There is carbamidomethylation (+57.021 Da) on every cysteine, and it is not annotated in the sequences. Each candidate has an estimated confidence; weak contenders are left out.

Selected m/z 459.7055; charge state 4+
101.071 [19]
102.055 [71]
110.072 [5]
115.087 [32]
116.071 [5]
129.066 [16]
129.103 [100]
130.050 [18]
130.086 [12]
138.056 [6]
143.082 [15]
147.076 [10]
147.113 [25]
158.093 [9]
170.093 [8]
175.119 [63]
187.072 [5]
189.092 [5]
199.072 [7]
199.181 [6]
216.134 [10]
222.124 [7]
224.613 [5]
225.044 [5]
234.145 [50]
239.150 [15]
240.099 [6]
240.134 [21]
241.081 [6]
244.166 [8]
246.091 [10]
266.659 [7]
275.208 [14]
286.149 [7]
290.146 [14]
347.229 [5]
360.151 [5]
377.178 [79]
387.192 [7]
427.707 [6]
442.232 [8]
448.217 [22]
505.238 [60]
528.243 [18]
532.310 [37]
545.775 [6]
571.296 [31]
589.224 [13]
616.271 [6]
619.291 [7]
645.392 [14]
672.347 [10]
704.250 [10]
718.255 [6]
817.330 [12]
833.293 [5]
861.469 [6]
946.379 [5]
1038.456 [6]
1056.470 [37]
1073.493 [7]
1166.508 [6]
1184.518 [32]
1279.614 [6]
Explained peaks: y1 = 175.119, y2 = 290.146, y3 = 377.178, y3++ = 189.092, y4 = 448.217, y4++ = 224.613, y5 = 505.238, b9 = 1073.493, y1-NH3 = 158.093, y3-NH3 = 360.151, y6-H2O = 616.271, b2-H2O = 239.150, b2-NH3 = 240.134, b7-NH3++ = 427.707, b9-NH3 = 1056.470, b9-H2O++ = 528.243, b10-H2O = 1184.518, a1 = 101.071, immonium E = 102.055
Putative peptide: QKIDDRDSDEEGASDR
Match confidence: fairly high, 90%
Competing matches: none
Precursor mass error: -0.0 ppm; Intensity explained: 45%; Bonds covered: 6 of 15; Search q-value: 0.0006; Source protein: ATP-dependent RNA helicase DDX54 (DDX54, Q8TDD1); Position in protein: 775-790

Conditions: Taxonomy: Homo sapiens. The study maps chromatin-bound STAG1 (SA1) interaction partners in HCT116 cells with and without acute auxin-induced RAD21 (cohesin) degradation. SA1 immunoprecipitations from untreated, auxin-treated, control siRNA and SA1 siRNA cells, plus IgG mock pulldowns, were compared by label-free quantification in three biological replicates. Sample details: strain: HCT116 RAD21-mAID-mClover OsTIR1; material: chromatin-bound protein immunoprecipitate. The protein sample was treated with trypsin for digestion. Spectrometer: Q Exactive. Peaks come from MaxQuant's processed lists, in which most multiply charged fragments are given as 1+.